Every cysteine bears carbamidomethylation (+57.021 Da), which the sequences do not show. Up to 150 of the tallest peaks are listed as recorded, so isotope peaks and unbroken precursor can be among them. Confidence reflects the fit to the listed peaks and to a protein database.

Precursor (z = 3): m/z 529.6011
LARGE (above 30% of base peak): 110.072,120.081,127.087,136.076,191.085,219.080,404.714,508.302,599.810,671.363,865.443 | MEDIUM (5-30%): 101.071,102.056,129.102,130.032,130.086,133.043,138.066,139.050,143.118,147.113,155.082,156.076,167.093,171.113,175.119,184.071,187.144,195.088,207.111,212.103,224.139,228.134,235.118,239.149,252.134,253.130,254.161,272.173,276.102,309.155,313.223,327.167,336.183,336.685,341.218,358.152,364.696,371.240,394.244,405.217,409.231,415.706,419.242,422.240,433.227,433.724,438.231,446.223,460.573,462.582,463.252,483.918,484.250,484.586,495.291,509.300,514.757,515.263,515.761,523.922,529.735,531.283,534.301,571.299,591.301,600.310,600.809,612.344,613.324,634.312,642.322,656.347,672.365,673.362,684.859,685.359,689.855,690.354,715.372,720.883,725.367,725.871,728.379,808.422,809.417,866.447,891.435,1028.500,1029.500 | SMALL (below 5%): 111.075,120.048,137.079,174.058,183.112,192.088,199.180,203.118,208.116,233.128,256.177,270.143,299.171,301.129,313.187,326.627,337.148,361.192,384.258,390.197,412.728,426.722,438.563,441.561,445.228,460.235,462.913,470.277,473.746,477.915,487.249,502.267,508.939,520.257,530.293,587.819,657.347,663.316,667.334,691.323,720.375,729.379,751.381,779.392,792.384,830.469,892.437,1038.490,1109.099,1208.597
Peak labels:
  110.072 H immonium
  111.075 H immonium 13C
  120.048 a1+
  136.076 Y immonium
  137.079 Y immonium 13C
  138.066 y1-H2O+
  143.118 internal GL-CO
  155.082 b2-CH4SO+
  156.076 y1+
  167.093 internal GH-CO
  171.113 internal GL
  191.085 a2+
  192.088 a2+ 13C
  195.088 internal GH
  212.103 b3-CH4SO+
  219.080 b2+
  228.134 internal GLG
  235.118 y2-H2O+
  253.130 y2+
  254.161 internal RP
  256.177 internal VR
  276.102 b3+
  299.171 internal AGLG
  301.129 internal HY
  336.183 y5++
  336.685 y5++ 13C
  341.218 internal GLGL
  358.152 internal YGH
  404.714 y6++
  405.217 y6++ 13C
  409.231 y3+
  419.242 internal YVR
  433.227 y7++
  495.291 b6-CH4SO+
  508.302 y4+
  514.757 y8++
  515.263 y8++ 13C
  515.761 y8++ 13C2
  523.922 prec-NH3+++
  571.299 y9++
  591.301 y10-NH3++
  599.810 y10++
  600.310 y10++ 13C
  600.809 y10++ 13C2
  656.347 y11++
  671.363 y5+
  672.365 y5+ 13C
  673.362 y5+ 13C2
  684.859 y12++
  685.359 y12++ 13C
  720.375 y13++
  720.883 y13++ 13C
  808.422 y6+
  865.443 y7+
  866.447 y7+ 13C
  1028.500 y8+
  1029.500 y8+ 13C
Candidate: M(ox)AGLGLYGHYVRPH
Estimated probability: 99%
Other possibilities: nothing close
Elemental formula: C72H107N21O18S; Precursor mass error: -0.6 ppm; Backbone bonds with an ion: 13 of 13; Measured neutral mass: 1585.781 Da

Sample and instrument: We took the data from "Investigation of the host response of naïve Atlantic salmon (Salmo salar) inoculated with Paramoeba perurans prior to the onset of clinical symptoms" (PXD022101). Sample organism: Salmo salar. Naive Atlantic salmon were challenged with the amoeba Paramoeba perurans, the cause of amoebic gill disease, and gill and serum were sampled from unchallenged controls and at 2, 3, 4, 7, 9, 11 and 14 days post-inoculation (four fish per timepoint). Label-free proteomics compared each timepoint with naive controls to characterise the early host immune response. This deposit holds serum runs only. Recorded for this sample: material: blood serum. Peptides were produced with trypsin as the protease. The instrument was Q Exactive, and the fragmentation method was HCD.